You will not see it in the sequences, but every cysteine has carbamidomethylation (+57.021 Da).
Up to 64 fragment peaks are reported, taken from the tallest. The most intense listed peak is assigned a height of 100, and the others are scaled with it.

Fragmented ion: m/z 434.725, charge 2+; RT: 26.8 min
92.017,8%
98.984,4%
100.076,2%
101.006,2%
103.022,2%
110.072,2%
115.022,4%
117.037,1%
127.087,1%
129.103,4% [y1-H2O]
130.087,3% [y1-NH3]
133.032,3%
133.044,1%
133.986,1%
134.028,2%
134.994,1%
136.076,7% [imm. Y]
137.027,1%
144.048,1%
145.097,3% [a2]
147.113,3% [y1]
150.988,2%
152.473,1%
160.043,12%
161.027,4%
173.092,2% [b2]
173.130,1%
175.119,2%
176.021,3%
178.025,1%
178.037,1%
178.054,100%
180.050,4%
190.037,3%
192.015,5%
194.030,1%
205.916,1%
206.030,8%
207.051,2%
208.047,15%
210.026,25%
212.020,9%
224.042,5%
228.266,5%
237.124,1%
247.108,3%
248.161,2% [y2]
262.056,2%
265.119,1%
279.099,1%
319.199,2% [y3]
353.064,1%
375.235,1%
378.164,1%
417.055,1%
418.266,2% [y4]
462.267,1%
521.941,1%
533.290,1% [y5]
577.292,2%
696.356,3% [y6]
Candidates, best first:
* ATYDVATK [0.90]
Bond coverage: 6 of 7 | Precursor neutral mass: 867.435 Da | Residues whose order the peaks leave open: A1-T2

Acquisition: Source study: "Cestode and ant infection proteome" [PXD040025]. The sample was prepared from Temnothorax nylanderi. Peptides were produced with trypsin as the protease. Setup: Q Exactive HF, HCD.